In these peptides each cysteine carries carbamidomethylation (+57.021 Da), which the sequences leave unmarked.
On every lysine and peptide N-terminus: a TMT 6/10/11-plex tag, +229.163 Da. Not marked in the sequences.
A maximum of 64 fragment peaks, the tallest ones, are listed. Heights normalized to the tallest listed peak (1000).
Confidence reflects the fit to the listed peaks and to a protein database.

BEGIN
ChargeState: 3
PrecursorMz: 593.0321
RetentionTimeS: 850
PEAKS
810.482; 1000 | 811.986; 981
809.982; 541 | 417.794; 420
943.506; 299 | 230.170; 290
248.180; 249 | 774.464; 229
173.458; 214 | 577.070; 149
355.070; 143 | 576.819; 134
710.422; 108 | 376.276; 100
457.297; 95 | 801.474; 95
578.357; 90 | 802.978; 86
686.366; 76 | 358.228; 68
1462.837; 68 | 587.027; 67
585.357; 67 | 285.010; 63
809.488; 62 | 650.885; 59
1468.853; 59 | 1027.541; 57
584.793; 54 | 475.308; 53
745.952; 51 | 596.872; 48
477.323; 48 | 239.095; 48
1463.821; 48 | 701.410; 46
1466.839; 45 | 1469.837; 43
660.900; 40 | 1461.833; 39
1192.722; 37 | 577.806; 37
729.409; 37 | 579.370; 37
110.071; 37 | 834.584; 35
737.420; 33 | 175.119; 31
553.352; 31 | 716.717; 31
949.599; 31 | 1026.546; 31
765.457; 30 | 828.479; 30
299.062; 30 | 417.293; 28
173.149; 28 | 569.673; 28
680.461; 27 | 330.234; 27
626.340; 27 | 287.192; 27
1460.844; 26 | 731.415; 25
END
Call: GAVQSGVDKTK
Conf.: very strong, 99%
Other contenders: -
Error: +1.7 ppm
Matched intensity: 28%
Cleavages seen: 10 of 10
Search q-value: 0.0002
Neutral mass: 1776.074 Da
Order taken from the database: none
Explained peaks: 376.276 [y1+]; 477.323 [y2+]; 834.584 [y3+]; 417.794 [y3++]; 949.599 [y4+]; 475.308 [y4++]; 553.352 [y6++]; 1192.722 [y7+]; 596.872 [y7++]; 660.900 [y8++]; 745.952 [y10++]; 287.192 [b1+]; 358.228 [b2+]; 457.297 [b3+]; 585.357 [b4+]; 729.409 [b6+]; 828.479 [b7+]; 943.506 [b8+]; 650.885 [b9++]; 701.410 [b10++]; 330.234 [a2+]; 587.027 [parent-H2O+++]; 230.170 [intact tag]

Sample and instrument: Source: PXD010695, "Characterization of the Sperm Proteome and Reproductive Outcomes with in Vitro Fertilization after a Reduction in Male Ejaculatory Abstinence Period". organism=Homo sapiens. Sample details: material: sperm from semen; clinical group: normal. The digest was prepared with trypsin. Instrument: Orbitrap Fusion, HCD.